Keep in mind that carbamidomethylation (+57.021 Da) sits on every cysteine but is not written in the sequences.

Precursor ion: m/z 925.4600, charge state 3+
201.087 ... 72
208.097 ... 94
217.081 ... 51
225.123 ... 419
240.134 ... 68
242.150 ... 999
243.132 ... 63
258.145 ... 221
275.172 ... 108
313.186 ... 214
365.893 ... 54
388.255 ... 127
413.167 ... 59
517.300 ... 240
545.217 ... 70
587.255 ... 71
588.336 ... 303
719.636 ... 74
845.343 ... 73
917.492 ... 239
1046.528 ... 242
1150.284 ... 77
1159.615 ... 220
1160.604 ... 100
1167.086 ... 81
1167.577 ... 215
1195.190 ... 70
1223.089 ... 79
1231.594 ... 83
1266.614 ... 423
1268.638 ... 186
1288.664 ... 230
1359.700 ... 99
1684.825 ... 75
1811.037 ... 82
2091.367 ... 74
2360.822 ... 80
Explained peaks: 275.172 y2 +QK; 388.255 y3 +L; 517.300 y4 +E; 588.336 y5 +A; 917.492 y8 +SEI; 1046.528 y9 +E; 1159.615 y10 +L; 1288.664 y11 +E; 1359.700 y12 +A; 1266.614 y22^2+; 242.150 b2 +LQ; 313.186 b3 +A; 258.145 y2-NH3; 225.123 b2-NH3; 201.087 internal-AE; 217.081 internal-TD; 243.132 internal-LE
Suggested sequence: LQAETDQLEEEKAELESEIAELQK via the M+1 peak, highly likely
Mods: none
Calculated mass: 2772.3553 Da
Source protein: Protein FosB (FOSB, P53539)
Residues: 183-206
Taxon: Homo sapiens
Precursor neutral mass: 2773.358 Da (M+1 peak)

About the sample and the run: In terms of species, the sample is from Homo sapiens. Proteins were digested with trypsin. MS2 fragmentation method: HCD.